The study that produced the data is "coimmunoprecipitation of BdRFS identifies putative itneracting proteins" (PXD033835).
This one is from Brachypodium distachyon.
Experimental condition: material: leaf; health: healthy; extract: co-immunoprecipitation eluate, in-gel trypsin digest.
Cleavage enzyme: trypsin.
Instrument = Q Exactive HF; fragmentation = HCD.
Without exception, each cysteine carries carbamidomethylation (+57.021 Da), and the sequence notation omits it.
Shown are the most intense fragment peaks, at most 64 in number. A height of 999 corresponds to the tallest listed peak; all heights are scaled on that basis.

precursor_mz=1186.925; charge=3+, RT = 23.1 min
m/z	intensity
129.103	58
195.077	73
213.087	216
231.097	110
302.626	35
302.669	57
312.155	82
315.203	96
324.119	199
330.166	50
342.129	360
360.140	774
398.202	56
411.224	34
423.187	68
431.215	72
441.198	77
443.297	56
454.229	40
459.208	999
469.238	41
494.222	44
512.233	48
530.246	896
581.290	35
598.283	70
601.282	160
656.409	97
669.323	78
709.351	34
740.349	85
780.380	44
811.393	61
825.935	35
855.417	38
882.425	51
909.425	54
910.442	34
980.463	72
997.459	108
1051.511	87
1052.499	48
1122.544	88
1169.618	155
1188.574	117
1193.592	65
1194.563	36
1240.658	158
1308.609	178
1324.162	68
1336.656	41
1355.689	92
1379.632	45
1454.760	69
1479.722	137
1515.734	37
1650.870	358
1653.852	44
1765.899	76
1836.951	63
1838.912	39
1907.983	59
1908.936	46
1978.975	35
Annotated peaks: 315.203 is y3 | 443.297 is y4 | 656.409 is y7 | 1169.618 is y12 | 1240.658 is y13 | 1355.689 is y14 | 1454.760 is y15 | 1650.870 is y17 | 825.935 is y17²⁺ | 1765.899 is y18 | 1907.983 is y20 | 1324.162 is y28²⁺ | 231.097 is b2 | 360.140 is b3 | 459.208 is b4 | 530.246 is b5 | 601.282 is b6 | 129.103 is y1-H2O | 213.087 is b2-H2O | 342.129 is b3-H2O | 441.198 is b4-H2O | 512.233 is b5-H2O | 431.215 is a4 | 312.155 is int(PDV) | 330.166 is int(TEV) | 398.202 is int(PATQ) | 411.224 is int(DPVV) | 469.238 is int(PATQA) | 581.290 is int(PDVPAT) | 598.283 is int(PATQAE)
Sequence: (ac)-STEVAAPDVPATQAEAAAADPVVDAPEATDAAAKPAK (0.99)
Molecular formula: C152H244N40O58
Monoisotopic mass: 3557.7373 Da
Matched intensity: 71%
Cleavages seen: 16 of 36
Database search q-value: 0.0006
Protein match: H15 domain-containing protein (LOC100833820, I1GM59)
Location: 2-38
Observed mass: 3557.753 Da